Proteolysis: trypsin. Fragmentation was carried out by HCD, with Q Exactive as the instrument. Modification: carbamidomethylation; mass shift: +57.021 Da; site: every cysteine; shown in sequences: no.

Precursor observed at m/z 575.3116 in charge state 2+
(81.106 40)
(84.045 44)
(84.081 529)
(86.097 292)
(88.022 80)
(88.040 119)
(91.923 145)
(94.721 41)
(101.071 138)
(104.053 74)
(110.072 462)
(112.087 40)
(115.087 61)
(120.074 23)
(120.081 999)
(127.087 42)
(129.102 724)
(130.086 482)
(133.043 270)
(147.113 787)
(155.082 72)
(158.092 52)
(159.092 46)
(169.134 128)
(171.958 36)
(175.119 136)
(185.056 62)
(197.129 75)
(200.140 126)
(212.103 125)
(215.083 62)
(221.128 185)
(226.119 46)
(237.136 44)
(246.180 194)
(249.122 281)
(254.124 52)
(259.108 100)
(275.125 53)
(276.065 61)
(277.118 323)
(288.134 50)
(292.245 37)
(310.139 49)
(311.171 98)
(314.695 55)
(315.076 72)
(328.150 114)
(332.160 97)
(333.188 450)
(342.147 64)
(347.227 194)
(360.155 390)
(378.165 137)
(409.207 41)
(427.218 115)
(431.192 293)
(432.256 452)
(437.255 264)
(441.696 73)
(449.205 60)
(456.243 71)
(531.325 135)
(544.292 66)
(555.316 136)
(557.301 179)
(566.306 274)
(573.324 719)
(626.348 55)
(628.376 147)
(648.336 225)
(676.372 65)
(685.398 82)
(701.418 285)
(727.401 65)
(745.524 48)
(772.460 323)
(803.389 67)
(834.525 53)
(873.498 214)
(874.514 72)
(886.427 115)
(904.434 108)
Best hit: [Formyl]-TFTAKPETVK (confidence 85%); another sequence or form (confidence 15%)
Modifications: formylation on the N-terminus
Precursor mass error: +0.8 ppm
Bonds covered: 7 of 9
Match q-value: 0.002
Residues the ladder does not order: T1-F2, P6-E7
Peaks accounted for:
* 84.045 = immonium E-H2O
* 84.081 = immonium K-NH3
* 120.081 = immonium F
* 129.102 = y1-H2O+
* 130.086 = y1-NH3+
* 147.113 = y1+
* 200.140 = internal AK
* 246.180 = y2+
* 249.122 = a2+
* 259.108 = b2-H2O+
* 277.118 = b2+
* 310.139 = internal PET-H2O
* 328.150 = internal PET
* 347.227 = y3+
* 360.155 = b3-H2O+
* 378.165 = b3+
* 427.218 = internal PETV
* 431.192 = b4-H2O+
* 437.255 = y8++
* 449.205 = b4+
* 456.243 = internal KPET
* 555.316 = y5-H2O+
* 566.306 = precursor-H2O++
* 573.324 = y5+
* 701.418 = y6+
* 772.460 = y7+
* 803.389 = b7+
* 873.498 = y8+
* 886.427 = b8-H2O+
* 904.434 = b8+